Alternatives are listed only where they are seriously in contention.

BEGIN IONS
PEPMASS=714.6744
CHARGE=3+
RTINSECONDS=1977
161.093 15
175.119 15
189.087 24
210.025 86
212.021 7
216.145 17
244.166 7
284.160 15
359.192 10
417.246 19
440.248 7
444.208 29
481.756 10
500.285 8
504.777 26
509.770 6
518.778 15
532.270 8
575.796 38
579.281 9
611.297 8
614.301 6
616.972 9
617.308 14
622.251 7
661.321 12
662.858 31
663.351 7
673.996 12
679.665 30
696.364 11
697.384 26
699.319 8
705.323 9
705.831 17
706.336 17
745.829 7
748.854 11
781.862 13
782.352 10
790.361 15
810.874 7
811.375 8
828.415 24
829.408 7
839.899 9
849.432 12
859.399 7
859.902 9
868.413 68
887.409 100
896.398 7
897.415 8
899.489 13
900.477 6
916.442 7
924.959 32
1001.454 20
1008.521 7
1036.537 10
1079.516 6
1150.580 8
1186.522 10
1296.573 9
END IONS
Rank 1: STIGVM[Carbamidomethyl]VTASHNPEEDNGVK
Probability correct: 0.75
Identified fragments: 161.09 -> a2, 189.09 -> b2, 284.16 -> b3-H2O, 359.19 -> b4, 417.25 -> y4, 440.25 -> b5-H2O, 444.21 -> y8++, 532.27 -> y5, 661.32 -> y6, 699.32 -> y13++, 748.85 -> y14++, 790.36 -> y7, 887.41 -> y8, 1001.45 -> y9, 1296.57 -> y12

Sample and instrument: The sample originates from Mus musculus. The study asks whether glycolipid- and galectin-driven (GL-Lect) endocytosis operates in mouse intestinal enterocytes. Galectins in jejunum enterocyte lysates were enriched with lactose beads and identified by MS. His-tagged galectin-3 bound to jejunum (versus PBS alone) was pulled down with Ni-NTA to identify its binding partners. Experimental condition: strain: C57BL/6; material: jejunum enterocytes. The proteins underwent trypsin digestion. How were the ions fragmented? By HCD.